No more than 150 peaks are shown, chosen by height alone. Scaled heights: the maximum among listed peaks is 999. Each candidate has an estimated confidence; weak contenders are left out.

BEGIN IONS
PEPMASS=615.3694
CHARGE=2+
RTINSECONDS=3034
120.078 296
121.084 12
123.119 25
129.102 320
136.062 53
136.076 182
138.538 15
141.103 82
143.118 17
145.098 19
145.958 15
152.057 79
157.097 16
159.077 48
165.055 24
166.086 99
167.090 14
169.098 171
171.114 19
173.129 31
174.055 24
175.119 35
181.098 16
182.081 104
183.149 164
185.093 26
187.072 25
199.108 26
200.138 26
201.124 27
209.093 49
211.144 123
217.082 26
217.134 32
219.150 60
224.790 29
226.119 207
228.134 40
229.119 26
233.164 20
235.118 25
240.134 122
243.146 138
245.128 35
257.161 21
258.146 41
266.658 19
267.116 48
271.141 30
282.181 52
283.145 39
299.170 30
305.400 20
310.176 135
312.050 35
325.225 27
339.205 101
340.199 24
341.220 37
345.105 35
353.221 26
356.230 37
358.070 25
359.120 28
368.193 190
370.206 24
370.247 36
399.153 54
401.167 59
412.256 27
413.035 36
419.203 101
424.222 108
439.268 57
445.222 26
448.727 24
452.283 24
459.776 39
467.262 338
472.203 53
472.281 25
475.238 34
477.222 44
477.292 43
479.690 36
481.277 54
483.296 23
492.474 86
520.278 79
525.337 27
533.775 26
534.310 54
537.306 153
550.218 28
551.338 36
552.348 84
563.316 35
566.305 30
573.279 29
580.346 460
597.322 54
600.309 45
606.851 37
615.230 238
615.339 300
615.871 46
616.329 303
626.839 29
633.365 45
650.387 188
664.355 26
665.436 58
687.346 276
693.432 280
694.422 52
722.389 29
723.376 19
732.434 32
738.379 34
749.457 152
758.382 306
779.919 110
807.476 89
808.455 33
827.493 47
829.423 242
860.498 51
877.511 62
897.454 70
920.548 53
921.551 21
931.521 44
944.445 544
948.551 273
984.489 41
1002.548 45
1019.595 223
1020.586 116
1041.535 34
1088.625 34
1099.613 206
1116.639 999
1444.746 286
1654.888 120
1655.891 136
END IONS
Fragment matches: 182.081: y1, 310.176: y2, 424.222: y3, 537.306: y4, 650.387: y5, 749.457: y6, 877.511: y7, 948.551: y8, 1019.595: y9, 1116.639: y10, 211.144: b2, 282.181: b3, 353.221: b4, 481.277: b5, 580.346: b6, 693.432: b7, 920.548: b9, 520.278: y4-NH3, 633.365: y5-NH3, 732.434: y6-NH3, 931.521: y8-NH3, 1099.613: y10-NH3, 563.316: b6-NH3, 183.149: a2, 325.225: a4, 552.348: a6, 665.436: a7, 606.851: precursor-NH3^2+, 141.103: int PA-CO, 169.098: int PA, 200.138: int QV-CO, 228.134: int QV, 240.134: int PAA, 243.146: int NK, 271.141: int AAQ, 299.170: int AQV, 341.220: int QVI, 356.230: int LNK, 368.193: int PAAQ, 370.206: int AAQV, 412.256: int AQVI, 467.262: int PAAQV, 136.076: Y immonium, 921.551: b9 isotope
Candidate: IPAAQVILNKY - 99%
PTMs: none
Molecular formula: C58H96N14O15
Calculated mass: 1228.7180 Da
Precursor error: +5.1 ppm
Protein's organism: Homo sapiens
Precursor neutral mass: 1228.724 Da
Residues the ladder does not order: none

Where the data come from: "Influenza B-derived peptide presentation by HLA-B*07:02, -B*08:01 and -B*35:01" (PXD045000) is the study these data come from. The sample was sourced from Homo sapiens. Conditions of this sample: strain: C1R.B*35:01; material: B-lymphoblastoid cells; genotype: transfected with HLA-B*35:01; treatment: uninfected; extract: HLA class I peptides immunopurified with W6/32 antibody; fraction: pool 2. Digestion protocol: none (no protease). MS/MS acquired on Q Exactive.